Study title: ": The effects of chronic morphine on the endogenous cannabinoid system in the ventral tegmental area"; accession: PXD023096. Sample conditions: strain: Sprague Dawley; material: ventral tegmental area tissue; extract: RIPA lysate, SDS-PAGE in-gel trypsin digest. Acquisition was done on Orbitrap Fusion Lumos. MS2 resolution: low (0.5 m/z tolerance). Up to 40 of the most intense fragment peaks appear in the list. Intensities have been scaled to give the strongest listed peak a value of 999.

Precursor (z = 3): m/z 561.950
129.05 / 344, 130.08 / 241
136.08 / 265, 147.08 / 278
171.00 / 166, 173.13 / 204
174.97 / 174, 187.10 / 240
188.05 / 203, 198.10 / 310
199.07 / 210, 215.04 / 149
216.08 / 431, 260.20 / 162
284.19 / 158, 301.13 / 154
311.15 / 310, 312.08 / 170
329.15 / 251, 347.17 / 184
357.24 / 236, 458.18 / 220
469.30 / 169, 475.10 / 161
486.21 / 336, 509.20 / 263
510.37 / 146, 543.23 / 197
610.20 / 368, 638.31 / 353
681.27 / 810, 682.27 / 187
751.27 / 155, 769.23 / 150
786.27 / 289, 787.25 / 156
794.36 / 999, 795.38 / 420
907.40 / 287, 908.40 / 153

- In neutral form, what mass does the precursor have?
  1682.828 Da, from (m/z − 1.00728) × 3.

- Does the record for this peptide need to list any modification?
  Yes, it has oxidation on M8.

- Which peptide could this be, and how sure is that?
  RTVEGQDM[+15.9949]LYQSLK (0.99)

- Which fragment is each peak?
  y5 at 638.31 | a1 or y1-H2O at 129.05 | b4 at 486.21 | b7 at 786.27 | y1 at 147.08 | Imm-Y at 136.08 | a3 or y3-H2O at 329.15 | b3 at 357.24 | b5 at 543.23 | y3 at 347.17 | y2 at 260.20 | y4 at 475.10 | b7 iso1 at 787.25 | y6 at 751.27 | b13++ at 769.23

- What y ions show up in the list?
  y1, y2, y3, y4, y5 and y6.

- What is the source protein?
  AP-1 complex subunit beta-1 (Ap1b1, P52303), residues 891 to 904.

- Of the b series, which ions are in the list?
  b3, b4, b5, b7 and b13.

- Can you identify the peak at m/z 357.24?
  The peak at m/z 357.24 is assigned to b3, which represents the first 3 residues (RTV), charge 1+.